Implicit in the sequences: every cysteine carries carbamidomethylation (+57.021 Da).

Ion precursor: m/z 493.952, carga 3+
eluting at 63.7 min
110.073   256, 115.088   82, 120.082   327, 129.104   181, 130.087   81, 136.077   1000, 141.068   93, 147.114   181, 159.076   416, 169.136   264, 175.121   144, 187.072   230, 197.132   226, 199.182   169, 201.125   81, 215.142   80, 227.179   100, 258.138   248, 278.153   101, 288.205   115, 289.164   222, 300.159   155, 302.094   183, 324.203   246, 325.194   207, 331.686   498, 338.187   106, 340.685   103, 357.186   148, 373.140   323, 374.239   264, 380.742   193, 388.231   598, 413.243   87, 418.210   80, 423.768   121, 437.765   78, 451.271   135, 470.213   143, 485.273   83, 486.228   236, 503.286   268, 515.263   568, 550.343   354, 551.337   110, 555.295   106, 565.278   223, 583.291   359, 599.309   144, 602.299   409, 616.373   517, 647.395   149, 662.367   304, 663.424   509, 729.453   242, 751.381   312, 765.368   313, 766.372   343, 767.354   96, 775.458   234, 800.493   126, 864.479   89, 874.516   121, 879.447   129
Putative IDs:
1. SGSHTLPALLENLK, probability 99%
Mods: none
Explained intensity: 22%
Bonds covered: 7 of 13
Organism: Homo sapiens
Neutral mass: 1478.834 Da
Assigned peaks: 110.07 = imm H | 129.10 = y1-H2O | 130.09 = y1-NH3 | 147.11 = y1 | 374.24 = y3 | 485.27 = y4-H2O | 503.29 = y4 | 555.30 = a6 | 565.28 = b6-H2O | 583.29 = b6 | 616.37 = y5 | 729.45 = y6 | 751.38 = b8 | 800.49 = y7

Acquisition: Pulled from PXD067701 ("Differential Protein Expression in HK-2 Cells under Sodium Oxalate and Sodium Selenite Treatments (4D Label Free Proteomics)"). The sample is from Homo sapiens. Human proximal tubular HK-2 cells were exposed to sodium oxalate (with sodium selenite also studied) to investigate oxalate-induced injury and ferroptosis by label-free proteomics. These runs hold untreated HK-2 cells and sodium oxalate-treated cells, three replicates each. Conditions of this sample: strain: HK-2; material: cells; treatment: sodium oxalate. Protease used: trypsin. Fragmentation was carried out by HCD, with Q Exactive as the instrument.